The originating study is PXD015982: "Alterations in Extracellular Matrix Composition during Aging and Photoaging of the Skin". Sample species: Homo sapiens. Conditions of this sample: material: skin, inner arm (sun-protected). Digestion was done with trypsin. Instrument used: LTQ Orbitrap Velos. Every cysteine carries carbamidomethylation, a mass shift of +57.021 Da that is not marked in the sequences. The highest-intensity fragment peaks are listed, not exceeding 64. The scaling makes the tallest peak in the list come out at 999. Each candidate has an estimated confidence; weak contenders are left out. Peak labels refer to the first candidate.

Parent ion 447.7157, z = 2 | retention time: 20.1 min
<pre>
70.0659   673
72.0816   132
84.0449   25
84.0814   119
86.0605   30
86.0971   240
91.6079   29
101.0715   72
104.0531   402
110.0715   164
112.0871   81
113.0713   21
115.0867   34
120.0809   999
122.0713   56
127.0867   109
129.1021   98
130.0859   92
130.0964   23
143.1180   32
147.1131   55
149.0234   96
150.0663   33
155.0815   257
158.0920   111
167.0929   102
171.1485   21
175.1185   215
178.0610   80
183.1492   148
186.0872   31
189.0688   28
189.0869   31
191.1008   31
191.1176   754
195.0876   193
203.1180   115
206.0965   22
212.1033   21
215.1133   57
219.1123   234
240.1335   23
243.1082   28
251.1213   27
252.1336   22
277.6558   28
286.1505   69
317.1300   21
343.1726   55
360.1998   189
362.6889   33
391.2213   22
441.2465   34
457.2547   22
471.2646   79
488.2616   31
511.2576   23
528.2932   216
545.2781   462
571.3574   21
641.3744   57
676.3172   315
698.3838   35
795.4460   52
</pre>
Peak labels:
y1	175.1185
y4	360.1998
y5	488.2616
y6	545.2781
y7	676.3172
b2	219.1123
y1-NH3	158.0920
y2-NH3	215.1133
y3-NH3	286.1505
y4-NH3	343.1726
a2	191.1176
int(GQ)	186.0872
int(MG)	189.0688
int(GQG)	243.1082
int(MGQ)	317.1300
Imm-Q-NH3	84.0449
Imm-Q	101.0715
Imm-M	104.0531
Imm-R-NH3	112.0871
Imm-F	120.0809
Best match: AFMGQGAGR
Confidence in the match: very strong, 99%
Other contenders: n/a
Chemical formula: C37H59N13O11S
Calculated monoisotopic mass: 893.4178 Da
Backbone bonds with an ion: 5 of 8
Protein's organism: Homo sapiens
Order not shown by the fragments: A1-F2, G6-G8